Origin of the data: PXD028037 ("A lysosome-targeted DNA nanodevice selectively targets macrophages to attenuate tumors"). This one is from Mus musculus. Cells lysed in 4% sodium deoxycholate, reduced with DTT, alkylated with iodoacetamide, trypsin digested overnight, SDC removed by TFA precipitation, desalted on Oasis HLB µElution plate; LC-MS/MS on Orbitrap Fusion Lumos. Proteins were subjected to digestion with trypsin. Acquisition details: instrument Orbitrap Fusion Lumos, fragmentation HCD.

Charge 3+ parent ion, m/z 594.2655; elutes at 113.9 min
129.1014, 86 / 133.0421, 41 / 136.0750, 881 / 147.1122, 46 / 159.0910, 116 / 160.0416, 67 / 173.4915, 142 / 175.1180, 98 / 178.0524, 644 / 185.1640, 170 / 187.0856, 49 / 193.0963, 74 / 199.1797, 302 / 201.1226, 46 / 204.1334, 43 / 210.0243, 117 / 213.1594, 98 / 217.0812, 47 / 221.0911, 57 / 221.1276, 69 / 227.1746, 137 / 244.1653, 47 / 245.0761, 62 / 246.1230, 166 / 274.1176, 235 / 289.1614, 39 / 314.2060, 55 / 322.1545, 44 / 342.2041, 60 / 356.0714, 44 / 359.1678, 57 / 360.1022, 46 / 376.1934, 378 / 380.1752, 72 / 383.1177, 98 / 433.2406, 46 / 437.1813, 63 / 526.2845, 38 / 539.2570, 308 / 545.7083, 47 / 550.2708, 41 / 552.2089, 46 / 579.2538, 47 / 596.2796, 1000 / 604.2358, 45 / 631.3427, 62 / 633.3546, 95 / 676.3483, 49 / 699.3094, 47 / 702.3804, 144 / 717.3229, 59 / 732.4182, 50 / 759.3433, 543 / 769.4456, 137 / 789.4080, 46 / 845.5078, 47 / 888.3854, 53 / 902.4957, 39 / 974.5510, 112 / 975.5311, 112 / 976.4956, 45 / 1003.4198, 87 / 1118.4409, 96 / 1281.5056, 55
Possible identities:
  LISWYDN[Deamidated]EYGYSNR [almost certain]
Chemical formula: C81H109N19O27
Monoisotopic mass: 1779.7740 Da
Precursor error: +0.4 ppm
Matched intensity: 63%
Backbone bonds with an ion: 12 of 13
Neutral mass: 1779.775 Da
Peak assignments: 136.0750 = imm. Y, 159.0910 = imm. W, 175.1180 = y1, 193.0963 = int(YG-CO), 199.1797 = a2, 201.1226 = int(IS), 217.0812 = int(N[Deamidated]E-CO), 221.0911 = int(YG), 227.1746 = b2, 245.0761 = int(N[Deamidated]E), 246.1230 = int(SW-CO), 274.1176 = int(SW), 289.1614 = y2, 314.2060 = b3, 359.1678 = y3-NH3, 360.1022 = int(DN[Deamidated]E), 376.1934 = y3, 380.1752 = y6(2+), 437.1813 = int(SWY), 539.2570 = y4, 550.2708 = int(ISWY), 552.2089 = int(SWYD), 579.2538 = y5-NH3, 596.2796 = y5, 759.3433 = y6, 888.3854 = y7, 1003.4198 = y8, 1118.4409 = y9, 1281.5056 = y10